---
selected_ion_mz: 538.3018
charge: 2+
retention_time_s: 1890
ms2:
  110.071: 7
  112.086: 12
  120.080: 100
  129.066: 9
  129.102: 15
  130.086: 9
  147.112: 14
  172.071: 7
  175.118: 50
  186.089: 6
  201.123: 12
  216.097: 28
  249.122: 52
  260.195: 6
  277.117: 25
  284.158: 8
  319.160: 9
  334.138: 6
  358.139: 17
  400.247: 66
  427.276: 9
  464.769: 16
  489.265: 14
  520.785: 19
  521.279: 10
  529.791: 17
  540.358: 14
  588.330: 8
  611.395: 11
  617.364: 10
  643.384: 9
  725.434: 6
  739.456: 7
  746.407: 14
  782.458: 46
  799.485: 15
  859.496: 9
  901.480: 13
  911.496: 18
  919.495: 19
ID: FEGNALLRR
Conf.: 98%
Not ruled out: none in contention
Mods: none
Formula: C47H78N16O13
Calculated monoisotopic mass: 1074.5934 Da
Precursor error: -4.1 ppm
Bond coverage: 4 of 8
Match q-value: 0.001
From protein: Small ribosomal subunit protein uS4 (RPS9, P46781)
Residues: 72-80
Species: Homo sapiens
Measured neutral mass: 1074.589 Da
Interpreted peaks: R-NH3 immonium = 112.086, F immonium = 120.080, int(GN) = 172.071, y1 = 175.118, a2 = 249.122, b2 = 277.117, b3 = 334.138, y7++ = 400.247, y3-NH3 = 427.276, y8++ = 464.769, prec-NH3++ = 529.791, y4-NH3 = 540.358, y5-NH3 = 611.395, y6-NH3 = 725.434, y7-NH3 = 782.458, y7 = 799.485, b8 = 901.480, y8-NH3 = 911.496

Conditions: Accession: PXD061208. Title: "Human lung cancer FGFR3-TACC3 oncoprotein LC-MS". Organism(s): Homo sapiens. Experimental condition: strain: A549; material: cell lysate immunoprecipitate; genotype: FGFR3 overexpression; extract: anti-FLAG immunoprecipitation. Digestion enzyme: trypsin. Instrument and fragmentation method: Orbitrap Exploris 480, HCD.